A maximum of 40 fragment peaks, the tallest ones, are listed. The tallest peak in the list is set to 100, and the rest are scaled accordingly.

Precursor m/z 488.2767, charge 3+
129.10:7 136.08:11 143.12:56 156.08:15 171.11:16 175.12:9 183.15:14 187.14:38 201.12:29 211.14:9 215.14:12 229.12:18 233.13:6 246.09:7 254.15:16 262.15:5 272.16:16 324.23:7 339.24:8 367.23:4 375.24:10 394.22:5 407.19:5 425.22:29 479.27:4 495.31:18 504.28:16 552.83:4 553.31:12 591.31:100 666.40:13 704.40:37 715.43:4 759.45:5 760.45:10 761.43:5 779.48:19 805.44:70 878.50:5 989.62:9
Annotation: y1 = 156.08, y4 = 425.22, y5 = 553.31, y6 = 666.40, y7 = 779.48, y9 = 989.62, y9²⁺ = 495.31, b2 = 229.12, a2 = 201.12, PIL internal = 324.23, LKP internal = 339.24
Rank 1: VEMNPILLKPTAH
Chance of being right: 99%
PTMs: none
Calculated monoisotopic mass: 1461.8014 Da
Error: +4.7 ppm
Explained intensity: 26%
Bonds covered: 7 of 12
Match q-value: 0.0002
Specificity: one end was not made by the enzyme
Residues the ladder does not order: V1-E2, M3-N4, P5-I6, P10-A12

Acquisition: Sample: Moorella thermoacetica ATCC 39073. Sample conditions: strain: ATCC 39073. Enzymatic digestion was performed using trypsin. Spectra were recorded on Orbitrap Fusion Lumos using HCD fragmentation.